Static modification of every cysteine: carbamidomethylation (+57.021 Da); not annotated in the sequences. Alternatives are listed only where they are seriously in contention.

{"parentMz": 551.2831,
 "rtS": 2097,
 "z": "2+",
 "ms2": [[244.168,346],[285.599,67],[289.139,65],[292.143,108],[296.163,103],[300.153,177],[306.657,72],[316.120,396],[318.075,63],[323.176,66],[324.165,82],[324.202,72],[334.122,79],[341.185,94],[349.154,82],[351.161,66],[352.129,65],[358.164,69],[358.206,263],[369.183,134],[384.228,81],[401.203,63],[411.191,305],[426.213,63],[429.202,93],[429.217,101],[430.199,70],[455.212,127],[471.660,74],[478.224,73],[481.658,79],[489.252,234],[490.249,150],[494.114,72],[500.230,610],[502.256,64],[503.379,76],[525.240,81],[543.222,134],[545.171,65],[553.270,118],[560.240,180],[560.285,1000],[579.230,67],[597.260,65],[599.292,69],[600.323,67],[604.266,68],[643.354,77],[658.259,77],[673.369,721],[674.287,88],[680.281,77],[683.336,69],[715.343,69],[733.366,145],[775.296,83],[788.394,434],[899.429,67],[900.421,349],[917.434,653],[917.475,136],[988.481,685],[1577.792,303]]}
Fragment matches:
244.168  y2 +PK
358.206  y3 +N
489.252  y4 +M
560.285  y5 +A
673.369  y6 +L
788.394  y7 +D
917.434  y8 +E
988.481  y9 +A
429.202  b4
341.185  y3-NH3
899.429  y8-H2O
900.421  y8-NH3
296.163  b3-H2O
411.191  b4-H2O
401.203  a4
300.153  internal-DLA
Possible sequences:
1. LAEDLAMNPK	confident, 99%
Mass error: -1.8 ppm | Matched intensity: 52% | Precursor neutral mass: 1100.552 Da | Order not shown by the fragments: P9-K10

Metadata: Digestion of the proteins employed trypsin. The peptides were measured on timsTOF Pro.